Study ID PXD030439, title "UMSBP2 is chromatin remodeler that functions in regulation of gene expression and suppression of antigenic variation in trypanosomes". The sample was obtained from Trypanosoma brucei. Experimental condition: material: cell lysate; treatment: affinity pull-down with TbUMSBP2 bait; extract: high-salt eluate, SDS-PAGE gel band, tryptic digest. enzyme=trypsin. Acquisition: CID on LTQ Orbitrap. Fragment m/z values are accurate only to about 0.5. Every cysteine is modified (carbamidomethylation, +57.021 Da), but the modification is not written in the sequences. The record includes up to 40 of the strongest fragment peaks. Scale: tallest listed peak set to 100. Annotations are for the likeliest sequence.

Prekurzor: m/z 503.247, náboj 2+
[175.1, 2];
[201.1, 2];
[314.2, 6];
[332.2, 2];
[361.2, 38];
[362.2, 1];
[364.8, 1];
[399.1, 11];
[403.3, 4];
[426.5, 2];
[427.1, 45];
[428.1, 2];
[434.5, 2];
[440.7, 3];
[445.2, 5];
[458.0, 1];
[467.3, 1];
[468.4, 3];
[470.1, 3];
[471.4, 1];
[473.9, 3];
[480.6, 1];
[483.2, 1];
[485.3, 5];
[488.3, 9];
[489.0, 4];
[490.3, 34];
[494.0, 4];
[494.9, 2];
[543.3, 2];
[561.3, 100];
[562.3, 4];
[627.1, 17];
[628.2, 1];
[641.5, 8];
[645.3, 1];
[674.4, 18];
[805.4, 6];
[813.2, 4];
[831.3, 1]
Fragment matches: y1+ 175.1, y2+ 361.2, y3+ 490.3, y4+ 561.3, y5+ 674.4, y6+ 805.4, y6++ 403.3, b2+ 201.1, b3+ 332.2, b4+ 445.2, y4-H2O+ 543.3, b3-H2O+ 314.2, a5+ 488.3, y2+ iso1 362.2, y4+ iso1 562.3
Peptide call: EAMIAEWR
How sure: 0.99
Molecular formula: C44H68N12O13S; Calculated monoisotopic mass: 1004.4750 Da; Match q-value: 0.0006; Taxon: Trypanosoma brucei; Observed mass: 1004.479 Da; Order not fixed by the main ion series: E1-A2